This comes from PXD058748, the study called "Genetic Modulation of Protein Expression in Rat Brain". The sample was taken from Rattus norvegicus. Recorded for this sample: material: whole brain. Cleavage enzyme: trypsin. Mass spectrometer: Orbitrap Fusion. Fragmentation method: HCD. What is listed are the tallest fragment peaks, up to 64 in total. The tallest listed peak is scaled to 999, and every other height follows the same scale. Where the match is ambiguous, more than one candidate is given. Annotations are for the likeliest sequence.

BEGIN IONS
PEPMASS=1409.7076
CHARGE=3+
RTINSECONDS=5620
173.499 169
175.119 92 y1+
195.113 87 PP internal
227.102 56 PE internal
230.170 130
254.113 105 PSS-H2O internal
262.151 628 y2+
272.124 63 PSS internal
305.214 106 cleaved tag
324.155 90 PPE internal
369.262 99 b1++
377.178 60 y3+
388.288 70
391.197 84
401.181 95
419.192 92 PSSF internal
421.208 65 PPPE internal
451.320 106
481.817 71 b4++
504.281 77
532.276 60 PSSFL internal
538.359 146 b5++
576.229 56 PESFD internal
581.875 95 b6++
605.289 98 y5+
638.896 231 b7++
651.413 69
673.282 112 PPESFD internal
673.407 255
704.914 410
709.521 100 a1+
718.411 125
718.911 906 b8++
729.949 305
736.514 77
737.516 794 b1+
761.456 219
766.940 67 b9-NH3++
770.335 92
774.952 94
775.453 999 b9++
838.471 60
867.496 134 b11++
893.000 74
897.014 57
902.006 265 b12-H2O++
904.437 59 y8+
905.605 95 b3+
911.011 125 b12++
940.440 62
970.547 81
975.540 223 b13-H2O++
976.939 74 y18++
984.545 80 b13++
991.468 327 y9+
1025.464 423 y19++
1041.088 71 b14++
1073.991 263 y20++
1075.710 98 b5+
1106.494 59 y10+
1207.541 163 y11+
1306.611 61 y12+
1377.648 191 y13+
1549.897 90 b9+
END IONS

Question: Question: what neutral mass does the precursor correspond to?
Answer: 4226.101 Da, found by subtracting 1.00728 from the m/z and multiplying the difference by 3.

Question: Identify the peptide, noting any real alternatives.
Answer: [TMTpro]-K[TMTpro]PAGISNC[Carbamidomethyl]LPSSFLPPPESFDAVTDSGIEEVDSR, probable

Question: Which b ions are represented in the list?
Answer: b1, b3, b4, b5, b6, b7, b8, b9, b11, b12, b13 and b14.

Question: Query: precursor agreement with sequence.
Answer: Compared with the calculated m/z (1409.7186), the error amounts to -7.8 ppm.

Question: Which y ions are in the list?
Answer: y1, y2, y3, y5, y8, y9, y10, y11, y12, y13, y18, y19 and y20.

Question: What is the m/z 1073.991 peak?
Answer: The identity of the m/z 1073.991 peak is y20++: the last 20 residues (PPPESFDAVTDSGIEEVDSR), charge 2+.